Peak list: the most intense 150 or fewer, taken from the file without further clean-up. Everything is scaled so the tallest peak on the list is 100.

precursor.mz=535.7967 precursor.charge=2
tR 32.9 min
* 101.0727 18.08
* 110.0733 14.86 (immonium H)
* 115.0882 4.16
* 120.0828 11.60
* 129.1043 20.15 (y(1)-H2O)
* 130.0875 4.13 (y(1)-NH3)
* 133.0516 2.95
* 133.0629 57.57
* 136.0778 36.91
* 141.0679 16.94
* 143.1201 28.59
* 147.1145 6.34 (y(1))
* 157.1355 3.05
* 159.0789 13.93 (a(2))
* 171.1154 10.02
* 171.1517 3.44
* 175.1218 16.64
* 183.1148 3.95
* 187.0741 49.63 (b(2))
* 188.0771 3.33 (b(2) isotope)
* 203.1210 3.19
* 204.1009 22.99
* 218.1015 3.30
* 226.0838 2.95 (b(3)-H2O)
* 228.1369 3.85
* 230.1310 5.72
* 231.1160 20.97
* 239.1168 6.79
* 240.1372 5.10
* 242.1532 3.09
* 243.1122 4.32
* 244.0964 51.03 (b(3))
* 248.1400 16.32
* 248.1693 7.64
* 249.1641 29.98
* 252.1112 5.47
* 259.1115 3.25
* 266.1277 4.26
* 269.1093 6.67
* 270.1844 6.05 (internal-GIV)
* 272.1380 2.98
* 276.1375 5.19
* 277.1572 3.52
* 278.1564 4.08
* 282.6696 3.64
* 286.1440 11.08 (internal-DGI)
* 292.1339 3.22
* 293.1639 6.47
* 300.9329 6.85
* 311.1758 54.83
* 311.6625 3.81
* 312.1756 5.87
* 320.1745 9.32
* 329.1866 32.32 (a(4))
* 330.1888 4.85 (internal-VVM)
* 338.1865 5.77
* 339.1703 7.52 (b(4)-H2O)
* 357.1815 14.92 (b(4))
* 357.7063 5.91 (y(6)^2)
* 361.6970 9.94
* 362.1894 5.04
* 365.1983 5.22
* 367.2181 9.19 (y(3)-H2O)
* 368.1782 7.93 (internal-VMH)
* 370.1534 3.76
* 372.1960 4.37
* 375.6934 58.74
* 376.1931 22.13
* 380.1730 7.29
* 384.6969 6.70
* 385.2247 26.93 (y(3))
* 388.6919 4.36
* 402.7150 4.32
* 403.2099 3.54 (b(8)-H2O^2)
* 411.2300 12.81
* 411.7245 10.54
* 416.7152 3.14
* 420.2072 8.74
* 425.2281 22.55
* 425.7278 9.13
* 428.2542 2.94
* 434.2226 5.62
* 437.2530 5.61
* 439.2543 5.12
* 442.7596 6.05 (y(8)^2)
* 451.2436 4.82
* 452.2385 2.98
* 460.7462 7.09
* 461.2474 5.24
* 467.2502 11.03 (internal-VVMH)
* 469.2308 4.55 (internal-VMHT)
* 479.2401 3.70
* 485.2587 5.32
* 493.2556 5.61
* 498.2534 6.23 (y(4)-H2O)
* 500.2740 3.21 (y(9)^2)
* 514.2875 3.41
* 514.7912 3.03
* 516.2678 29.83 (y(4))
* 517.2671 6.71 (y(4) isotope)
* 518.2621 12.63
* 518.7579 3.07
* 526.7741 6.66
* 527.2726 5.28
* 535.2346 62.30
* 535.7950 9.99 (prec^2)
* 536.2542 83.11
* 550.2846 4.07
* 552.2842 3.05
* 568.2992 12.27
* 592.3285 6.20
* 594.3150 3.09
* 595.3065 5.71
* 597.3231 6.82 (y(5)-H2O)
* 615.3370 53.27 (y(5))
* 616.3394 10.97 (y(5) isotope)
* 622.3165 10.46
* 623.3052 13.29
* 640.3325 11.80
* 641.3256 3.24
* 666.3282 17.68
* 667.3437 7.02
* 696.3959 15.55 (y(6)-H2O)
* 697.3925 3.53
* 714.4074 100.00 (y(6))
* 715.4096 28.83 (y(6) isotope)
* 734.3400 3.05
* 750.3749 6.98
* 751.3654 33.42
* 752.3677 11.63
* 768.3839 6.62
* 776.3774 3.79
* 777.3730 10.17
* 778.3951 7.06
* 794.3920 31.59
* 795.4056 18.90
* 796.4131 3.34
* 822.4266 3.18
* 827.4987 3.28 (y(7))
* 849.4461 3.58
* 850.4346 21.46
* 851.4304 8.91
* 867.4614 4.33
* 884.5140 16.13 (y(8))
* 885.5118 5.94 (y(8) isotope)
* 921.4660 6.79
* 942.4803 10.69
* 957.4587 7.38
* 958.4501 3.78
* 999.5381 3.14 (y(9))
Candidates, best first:
1. ADGIVVMHTK | 0.99
Monoisotopic mass: 1069.5590 Da
Precursor mass error: +18.5 ppm
Intensity explained: 34%
Species: Brochothrix thermosphacta
Order not shown by the fragments: H8-T9

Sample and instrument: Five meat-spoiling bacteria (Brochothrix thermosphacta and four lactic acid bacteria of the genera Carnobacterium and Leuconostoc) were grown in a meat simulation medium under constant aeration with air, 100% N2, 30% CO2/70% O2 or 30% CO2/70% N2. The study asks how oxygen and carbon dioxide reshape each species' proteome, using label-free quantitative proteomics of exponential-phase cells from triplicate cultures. Sample details: material: bacterial cells; medium: meat simulation medium; time: exponential growth phase. Cleavage enzyme: trypsin. Acquired on Q Exactive HF-X with HCD.